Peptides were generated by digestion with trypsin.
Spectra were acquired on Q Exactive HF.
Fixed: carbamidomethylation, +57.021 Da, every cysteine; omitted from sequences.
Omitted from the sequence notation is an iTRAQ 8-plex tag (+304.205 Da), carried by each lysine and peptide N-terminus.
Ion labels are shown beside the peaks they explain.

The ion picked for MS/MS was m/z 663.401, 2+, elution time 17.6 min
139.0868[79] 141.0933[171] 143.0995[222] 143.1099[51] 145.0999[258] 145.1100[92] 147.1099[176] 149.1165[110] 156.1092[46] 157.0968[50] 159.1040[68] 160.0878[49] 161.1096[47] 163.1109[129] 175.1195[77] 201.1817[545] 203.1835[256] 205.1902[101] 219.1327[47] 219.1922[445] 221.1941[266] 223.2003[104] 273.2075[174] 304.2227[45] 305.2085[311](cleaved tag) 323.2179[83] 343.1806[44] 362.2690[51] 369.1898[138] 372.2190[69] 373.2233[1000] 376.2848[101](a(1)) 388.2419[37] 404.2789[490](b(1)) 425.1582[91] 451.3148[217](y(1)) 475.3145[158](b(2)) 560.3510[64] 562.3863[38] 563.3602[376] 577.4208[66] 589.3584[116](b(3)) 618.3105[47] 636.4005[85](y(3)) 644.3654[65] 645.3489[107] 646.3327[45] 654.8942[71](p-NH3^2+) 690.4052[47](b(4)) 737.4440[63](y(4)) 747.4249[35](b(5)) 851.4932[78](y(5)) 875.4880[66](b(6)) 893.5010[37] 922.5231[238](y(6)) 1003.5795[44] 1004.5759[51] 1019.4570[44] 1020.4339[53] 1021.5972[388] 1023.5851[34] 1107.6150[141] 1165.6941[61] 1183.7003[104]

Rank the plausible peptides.
VANTGQK [almost certain, 99%]

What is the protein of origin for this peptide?
Transaldolase (C7M84_011274, A0A3R7M947), residues 198 to 204.

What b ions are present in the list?
b1, b2, b3, b4, b5 and b6.

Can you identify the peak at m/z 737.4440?
Ion y(4) is the peak at m/z 737.4440: the last 4 residues (TGQK), charge 1+.